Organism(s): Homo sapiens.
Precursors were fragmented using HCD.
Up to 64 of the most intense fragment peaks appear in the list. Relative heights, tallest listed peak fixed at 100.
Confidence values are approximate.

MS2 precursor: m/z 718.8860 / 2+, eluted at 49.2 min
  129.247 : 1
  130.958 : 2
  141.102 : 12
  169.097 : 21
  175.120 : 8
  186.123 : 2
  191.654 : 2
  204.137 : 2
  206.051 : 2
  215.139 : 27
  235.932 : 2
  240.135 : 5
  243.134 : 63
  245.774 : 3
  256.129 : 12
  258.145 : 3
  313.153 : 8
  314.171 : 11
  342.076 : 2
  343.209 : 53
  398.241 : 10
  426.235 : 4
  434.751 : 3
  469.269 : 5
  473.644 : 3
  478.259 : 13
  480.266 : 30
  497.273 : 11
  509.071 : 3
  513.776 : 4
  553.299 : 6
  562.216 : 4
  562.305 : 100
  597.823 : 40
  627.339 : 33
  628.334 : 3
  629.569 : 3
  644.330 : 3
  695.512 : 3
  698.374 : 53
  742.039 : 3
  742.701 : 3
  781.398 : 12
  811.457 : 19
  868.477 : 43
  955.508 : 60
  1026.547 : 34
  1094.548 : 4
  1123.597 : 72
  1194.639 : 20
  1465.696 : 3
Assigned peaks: {"y11(2+)": 562.305, "y11": 1123.597, "b2": 243.134, "y9": 955.508, "y6": 698.374, "y3": 343.209, "y8": 868.477, "y12(2+)": 597.823, "y10": 1026.547, "y5": 627.339, "y4": 480.266, "a2": 215.139, "internal-AP": 169.097, "y12": 1194.639, "y7": 811.457, "y9(2+)": 478.259, "internal-AP-CO": 141.102, "internal-PAS": 256.129, "b3": 314.171, "internal-PASGLA": 497.273, "y1": 175.120, "internal-PASG": 313.153, "y11-H2O(2+)": 553.299, "internal-APA": 240.135, "internal-PASGL": 426.235, "y10(2+)": 513.776, "internal-SGL": 258.145}
Interpretation: LEAPASGLAFHPAR
Reliability: 99%
Mods: none
Calculated monoisotopic mass: 1435.7572 Da
Intensity explained: 90%
Cleavages seen: 11 of 13
Protein: WD repeat-containing protein 55 (WDR55, Q9H6Y2)
Position in protein: 37-50
Precursor neutral mass: 1435.757 Da
Residues the ladder does not order: L1-E2, P12-A13